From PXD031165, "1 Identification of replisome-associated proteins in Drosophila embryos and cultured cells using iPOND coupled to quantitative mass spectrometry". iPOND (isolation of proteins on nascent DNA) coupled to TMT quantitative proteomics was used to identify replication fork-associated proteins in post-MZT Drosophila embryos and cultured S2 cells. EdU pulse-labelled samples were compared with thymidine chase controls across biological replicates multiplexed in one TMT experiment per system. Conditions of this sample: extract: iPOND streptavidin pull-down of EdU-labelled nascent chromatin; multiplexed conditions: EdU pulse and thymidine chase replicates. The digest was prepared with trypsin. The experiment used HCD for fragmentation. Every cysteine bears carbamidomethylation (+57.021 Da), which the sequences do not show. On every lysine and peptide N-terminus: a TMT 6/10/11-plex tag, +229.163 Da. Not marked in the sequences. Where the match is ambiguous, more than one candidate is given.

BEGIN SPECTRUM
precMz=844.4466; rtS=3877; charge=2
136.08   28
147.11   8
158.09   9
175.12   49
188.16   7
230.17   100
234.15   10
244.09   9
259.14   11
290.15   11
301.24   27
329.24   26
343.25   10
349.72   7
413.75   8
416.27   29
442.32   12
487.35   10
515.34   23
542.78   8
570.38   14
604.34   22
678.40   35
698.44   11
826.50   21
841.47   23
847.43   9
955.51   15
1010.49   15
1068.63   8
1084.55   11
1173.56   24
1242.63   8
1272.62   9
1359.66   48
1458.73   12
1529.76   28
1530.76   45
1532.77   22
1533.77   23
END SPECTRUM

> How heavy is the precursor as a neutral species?
The expression (m/z − 1.00728) × 2 evaluates to 1686.879 Da.

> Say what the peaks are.
* 230.17 = intact tag
* 175.12 = y1
* 1359.66 = y12
* 678.40 = b4
* 416.27 = b2
* 136.08 = imm(Y)
* 301.24 = a1
* 329.24 = b1
* 1173.56 = y10
* 841.47 = b5
* 515.34 = b3
* 604.34 = y6
* 955.51 = b6
* 1010.49 = y9
* 259.14 = y2-NH3
* 1084.55 = b7
* 487.35 = a3
* 1272.62 = y11
* 847.43 = y8
* 158.09 = y1-NH3
* 244.09 = internal NE
* 1242.63 = b9

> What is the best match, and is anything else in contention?
VSVYYNEASAVTR [firm]